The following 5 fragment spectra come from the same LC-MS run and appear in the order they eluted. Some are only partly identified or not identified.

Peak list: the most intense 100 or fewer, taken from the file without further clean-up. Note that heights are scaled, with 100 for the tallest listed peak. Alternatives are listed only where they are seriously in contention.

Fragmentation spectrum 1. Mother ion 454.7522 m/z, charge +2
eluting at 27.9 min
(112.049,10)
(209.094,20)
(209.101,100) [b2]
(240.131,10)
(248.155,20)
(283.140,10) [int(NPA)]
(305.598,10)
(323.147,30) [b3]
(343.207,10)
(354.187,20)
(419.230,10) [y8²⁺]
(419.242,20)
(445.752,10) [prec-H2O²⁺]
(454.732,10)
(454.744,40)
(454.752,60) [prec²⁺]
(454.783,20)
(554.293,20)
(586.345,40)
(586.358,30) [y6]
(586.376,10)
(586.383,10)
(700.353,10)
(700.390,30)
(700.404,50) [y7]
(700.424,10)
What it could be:
1. AHNPAAVTK | likely, 65%

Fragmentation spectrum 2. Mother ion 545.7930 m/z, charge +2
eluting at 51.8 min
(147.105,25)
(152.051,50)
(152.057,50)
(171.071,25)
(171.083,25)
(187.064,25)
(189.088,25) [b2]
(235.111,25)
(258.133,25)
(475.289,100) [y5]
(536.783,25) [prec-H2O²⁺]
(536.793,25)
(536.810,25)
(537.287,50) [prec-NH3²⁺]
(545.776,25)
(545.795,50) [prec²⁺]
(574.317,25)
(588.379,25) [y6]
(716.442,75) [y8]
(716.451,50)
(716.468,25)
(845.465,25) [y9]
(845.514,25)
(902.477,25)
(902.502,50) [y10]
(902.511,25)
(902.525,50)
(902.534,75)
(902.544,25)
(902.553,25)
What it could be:
1. STGEGALGSLAK | probable, 90%

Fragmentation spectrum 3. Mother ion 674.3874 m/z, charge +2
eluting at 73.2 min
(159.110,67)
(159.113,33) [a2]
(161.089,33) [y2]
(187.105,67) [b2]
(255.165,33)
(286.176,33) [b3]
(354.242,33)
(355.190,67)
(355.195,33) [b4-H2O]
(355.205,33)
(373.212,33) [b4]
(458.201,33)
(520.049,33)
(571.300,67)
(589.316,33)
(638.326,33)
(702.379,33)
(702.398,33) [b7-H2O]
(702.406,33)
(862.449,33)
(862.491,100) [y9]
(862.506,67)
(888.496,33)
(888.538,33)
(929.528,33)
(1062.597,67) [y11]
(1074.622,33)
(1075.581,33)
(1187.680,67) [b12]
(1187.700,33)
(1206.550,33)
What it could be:
1. SVVSIPHGPSIIAA | likely, 80%

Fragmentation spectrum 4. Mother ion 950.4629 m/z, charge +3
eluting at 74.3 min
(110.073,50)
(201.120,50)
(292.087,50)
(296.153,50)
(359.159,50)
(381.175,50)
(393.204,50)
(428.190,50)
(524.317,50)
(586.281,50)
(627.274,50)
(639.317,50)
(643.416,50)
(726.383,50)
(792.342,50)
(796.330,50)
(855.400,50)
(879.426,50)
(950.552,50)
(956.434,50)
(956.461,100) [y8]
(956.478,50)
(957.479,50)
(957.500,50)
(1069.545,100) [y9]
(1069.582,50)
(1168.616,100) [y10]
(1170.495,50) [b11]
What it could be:
1. TSADPNPDEKDPSVEVVLTESDYTLK | possible, 60%

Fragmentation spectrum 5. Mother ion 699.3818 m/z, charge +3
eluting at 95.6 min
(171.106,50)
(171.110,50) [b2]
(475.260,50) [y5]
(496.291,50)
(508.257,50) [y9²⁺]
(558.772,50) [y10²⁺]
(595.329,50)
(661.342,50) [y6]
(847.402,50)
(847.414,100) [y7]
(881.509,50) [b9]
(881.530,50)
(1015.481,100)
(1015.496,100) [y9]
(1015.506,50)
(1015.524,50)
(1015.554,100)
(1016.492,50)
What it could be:
1. GILGQELLGVTPAWWEAGAK | probable, 90%

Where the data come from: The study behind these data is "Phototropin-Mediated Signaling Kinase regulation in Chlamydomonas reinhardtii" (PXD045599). The sample is from Chlamydomonas reinhardtii. enzyme=trypsin. The spectra were recorded on TripleTOF 5600.